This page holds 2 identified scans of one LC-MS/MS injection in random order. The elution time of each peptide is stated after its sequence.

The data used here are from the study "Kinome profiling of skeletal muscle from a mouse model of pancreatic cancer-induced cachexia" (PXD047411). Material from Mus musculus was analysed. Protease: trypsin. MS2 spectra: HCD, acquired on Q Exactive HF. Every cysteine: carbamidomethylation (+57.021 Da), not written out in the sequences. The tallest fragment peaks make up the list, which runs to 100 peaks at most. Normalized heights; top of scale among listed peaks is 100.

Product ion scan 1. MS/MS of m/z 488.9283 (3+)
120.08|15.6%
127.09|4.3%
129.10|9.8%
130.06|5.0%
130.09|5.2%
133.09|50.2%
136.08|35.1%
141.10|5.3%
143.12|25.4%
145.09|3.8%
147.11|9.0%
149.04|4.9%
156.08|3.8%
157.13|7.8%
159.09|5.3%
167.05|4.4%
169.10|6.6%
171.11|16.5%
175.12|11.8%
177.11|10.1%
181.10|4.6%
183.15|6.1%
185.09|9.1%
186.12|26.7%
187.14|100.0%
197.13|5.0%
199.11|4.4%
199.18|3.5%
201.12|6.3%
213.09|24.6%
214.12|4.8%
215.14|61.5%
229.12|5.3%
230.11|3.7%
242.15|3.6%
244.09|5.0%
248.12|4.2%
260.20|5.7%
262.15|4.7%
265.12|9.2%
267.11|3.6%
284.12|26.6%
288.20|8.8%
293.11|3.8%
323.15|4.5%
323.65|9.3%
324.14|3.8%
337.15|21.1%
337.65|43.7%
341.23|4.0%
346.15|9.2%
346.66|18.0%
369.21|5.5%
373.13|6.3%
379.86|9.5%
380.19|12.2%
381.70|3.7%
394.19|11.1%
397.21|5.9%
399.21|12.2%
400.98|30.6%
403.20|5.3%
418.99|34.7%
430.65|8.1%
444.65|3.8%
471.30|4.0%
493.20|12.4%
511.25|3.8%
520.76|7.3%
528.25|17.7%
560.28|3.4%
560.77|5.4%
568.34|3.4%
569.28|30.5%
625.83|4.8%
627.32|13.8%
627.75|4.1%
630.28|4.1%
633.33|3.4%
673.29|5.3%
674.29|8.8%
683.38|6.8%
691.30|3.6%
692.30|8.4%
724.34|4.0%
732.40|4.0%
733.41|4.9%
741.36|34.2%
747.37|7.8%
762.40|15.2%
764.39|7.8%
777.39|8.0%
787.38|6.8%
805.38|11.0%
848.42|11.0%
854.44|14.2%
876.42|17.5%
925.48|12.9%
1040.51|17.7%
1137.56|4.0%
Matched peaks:
* 175.12 = y1 +R
* 262.15 = y2 +S
* 399.21 = y3 +H
* 528.25 = y4 +E
* 627.32 = y5 +V
* 741.36 = y6 +N
* 854.44 = y7 +L
* 925.48 = y8 +A
* 1040.51 = y9 +D
* 520.76 = y9^2
* 1137.56 = y10 +P
* 569.28 = y10^2
* 379.86 = y10^3
* 625.83 = y11^2 +L
* 215.14 = b2 +TL
* 724.34 = y6-NH3
* 560.28 = y10-H2O^2
* 560.77 = y10-NH3^2
* 197.13 = b2-H2O
* 187.14 = a2
* 284.12 = internal-PDA
* 397.21 = internal-LPDA
* 511.25 = internal-PDALN
* 380.19 = y10^3 M+1
Sequence: TLLPDALNVEHSR [99%]
Eluted at 63.9 min

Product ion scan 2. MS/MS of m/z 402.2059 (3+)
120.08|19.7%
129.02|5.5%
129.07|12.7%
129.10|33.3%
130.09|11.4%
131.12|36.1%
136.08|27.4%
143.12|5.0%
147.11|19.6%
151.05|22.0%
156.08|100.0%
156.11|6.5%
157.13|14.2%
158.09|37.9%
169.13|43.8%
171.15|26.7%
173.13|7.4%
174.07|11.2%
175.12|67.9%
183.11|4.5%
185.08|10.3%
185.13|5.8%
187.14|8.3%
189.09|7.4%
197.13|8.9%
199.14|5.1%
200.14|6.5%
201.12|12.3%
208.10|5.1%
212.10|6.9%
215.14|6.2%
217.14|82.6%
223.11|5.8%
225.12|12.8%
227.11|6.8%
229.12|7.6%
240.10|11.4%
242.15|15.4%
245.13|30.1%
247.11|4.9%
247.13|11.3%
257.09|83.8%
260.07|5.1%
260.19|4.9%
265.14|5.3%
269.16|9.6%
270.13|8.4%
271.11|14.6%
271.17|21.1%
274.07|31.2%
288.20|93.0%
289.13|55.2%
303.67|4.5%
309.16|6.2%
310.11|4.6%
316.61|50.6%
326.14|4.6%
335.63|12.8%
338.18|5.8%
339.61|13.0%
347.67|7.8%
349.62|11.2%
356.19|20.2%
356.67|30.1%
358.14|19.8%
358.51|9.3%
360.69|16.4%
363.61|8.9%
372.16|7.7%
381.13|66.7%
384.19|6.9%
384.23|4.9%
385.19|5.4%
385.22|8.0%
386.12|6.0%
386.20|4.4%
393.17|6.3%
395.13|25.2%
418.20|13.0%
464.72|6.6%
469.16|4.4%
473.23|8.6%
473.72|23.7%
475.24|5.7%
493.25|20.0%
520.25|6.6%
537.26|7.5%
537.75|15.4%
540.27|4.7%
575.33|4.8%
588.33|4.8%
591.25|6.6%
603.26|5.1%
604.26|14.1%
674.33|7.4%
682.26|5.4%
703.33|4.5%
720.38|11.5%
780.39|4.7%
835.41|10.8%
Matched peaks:
* 156.08 = y1 +H
* 269.16 = y2 +L
* 356.19 = y3 +S
* 493.25 = y4 +H
* 247.13 = y4^2
* 303.67 = y5^2 +L
* 720.38 = y7 +GG
* 360.69 = y7^2
* 835.41 = y8 +D
* 418.20 = y8^2
* 242.15 = b2 +LQ
* 338.18 = y3-H2O
* 475.24 = y4-H2O
* 473.23 = y9-H2O^2
* 473.72 = y9-NH3^2
* 537.26 = y10-H2O^2
* 537.75 = y10-NH3^2
* 225.12 = b2-NH3
Sequence: LQQDGGLHSLH [99%]
Eluted at 26.9 min